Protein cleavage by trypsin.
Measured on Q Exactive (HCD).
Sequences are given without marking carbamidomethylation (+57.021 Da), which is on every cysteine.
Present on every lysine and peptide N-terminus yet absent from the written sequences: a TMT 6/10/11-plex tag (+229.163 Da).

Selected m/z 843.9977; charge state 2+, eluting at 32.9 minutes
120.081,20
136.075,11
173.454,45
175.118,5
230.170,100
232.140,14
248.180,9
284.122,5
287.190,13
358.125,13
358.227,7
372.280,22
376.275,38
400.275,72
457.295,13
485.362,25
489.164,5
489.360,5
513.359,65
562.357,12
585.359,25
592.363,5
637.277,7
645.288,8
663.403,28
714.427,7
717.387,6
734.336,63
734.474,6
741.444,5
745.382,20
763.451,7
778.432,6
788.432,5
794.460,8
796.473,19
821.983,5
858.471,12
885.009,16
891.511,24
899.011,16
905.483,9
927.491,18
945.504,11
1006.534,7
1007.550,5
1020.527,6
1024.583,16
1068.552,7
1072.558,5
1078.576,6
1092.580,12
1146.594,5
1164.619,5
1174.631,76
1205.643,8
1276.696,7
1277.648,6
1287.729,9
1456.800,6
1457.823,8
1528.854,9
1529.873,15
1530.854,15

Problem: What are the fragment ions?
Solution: 376.275 y1 | 562.357 y2 | 663.403 y3 | 778.432 y4 | 891.511 y5 | 1006.534 y6 | 1174.631 y8 | 1287.729 y9 | 287.190 b1 | 400.275 b2 | 513.359 b3 | 796.473 b6 | 1024.583 b8 | 372.280 a2 | 485.362 a3 | 284.122 int(PAD) | 230.170 cleaved tag

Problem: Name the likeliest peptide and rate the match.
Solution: GLIPADLDTWK
Confidence: 99%

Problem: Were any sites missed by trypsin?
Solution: Count: 0.

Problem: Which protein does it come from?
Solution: Cytochrome P450 97B3, chloroplastic (CYP97B3, O23365), residues 159 to 169; it is shared, with other genes numbering 2.

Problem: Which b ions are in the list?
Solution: b1, b2, b3, b6 and b8.